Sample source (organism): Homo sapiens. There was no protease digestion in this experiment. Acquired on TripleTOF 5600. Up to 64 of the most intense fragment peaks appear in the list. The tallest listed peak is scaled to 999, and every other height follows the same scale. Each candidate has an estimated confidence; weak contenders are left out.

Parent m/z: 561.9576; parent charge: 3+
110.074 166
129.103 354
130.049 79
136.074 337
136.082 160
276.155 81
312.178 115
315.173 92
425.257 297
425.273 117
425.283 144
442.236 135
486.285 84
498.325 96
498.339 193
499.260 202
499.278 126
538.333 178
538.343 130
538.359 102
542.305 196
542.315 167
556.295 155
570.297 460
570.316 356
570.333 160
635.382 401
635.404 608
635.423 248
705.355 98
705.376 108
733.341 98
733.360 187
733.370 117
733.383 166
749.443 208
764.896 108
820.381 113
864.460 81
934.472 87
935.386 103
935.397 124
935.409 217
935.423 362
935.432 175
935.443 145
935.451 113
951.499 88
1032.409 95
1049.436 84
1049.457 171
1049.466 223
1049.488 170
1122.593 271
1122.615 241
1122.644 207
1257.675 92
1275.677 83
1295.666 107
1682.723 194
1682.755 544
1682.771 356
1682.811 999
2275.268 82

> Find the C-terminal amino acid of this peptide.
Residue: histidine (H).

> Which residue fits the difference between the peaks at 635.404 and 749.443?
That is a gap of 114.039, so it matches asparagine (N) (residue mass 114.043).

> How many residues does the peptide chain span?
The peptide has 15 residues.

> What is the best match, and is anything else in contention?
RGVEGAYSDNPIIRH
Chance of being right: 99%

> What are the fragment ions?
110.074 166 imm H
129.103 354 ?
130.049 79 ?
136.074 337 imm Y
136.082 160 ?
276.155 81 ?
312.178 115 y2
315.173 92 ?
425.257 297 y3
425.273 117 ?
425.283 144 ?
442.236 135 b4
486.285 84 ?
498.325 96 ?
498.339 193 ?
499.260 202 b5
499.278 126 ?
538.333 178 ?
538.343 130 y4
538.359 102 ?
542.305 196 a6
542.315 167 ?
556.295 155 prec-17^3
570.297 460 b6
570.316 356 ?
570.333 160 ?
635.382 401 ?
635.404 608 y5
635.423 248 ?
705.355 98 a7
705.376 108 ?
733.341 98 ?
733.360 187 b7
733.370 117 ?
733.383 166 ?
749.443 208 y6
764.896 108 b14^2
820.381 113 b8
864.460 81 y7
934.472 87 y8-17
935.386 103 ?
935.397 124 ?
935.409 217 ?
935.423 362 b9
935.432 175 ?
935.443 145 ?
935.451 113 ?
951.499 88 y8
1032.409 95 b10-17
1049.436 84 ?
1049.457 171 ?
1049.466 223 b10
1049.488 170 ?
1122.593 271 ?
1122.615 241 ?
1122.644 207 ?
1257.675 92 ?
1275.677 83 ?
1295.666 107 ?
1682.723 194 ?
1682.755 544 ?
1682.771 356 ?
1682.811 999 ?
2275.268 82 ?

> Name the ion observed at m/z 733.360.
mz=733.360; ion=b7; description=the first 7 residues (RGVEGAY), charge 1+

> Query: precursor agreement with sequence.
+1.2 ppm, based on a calculated m/z of 561.9569.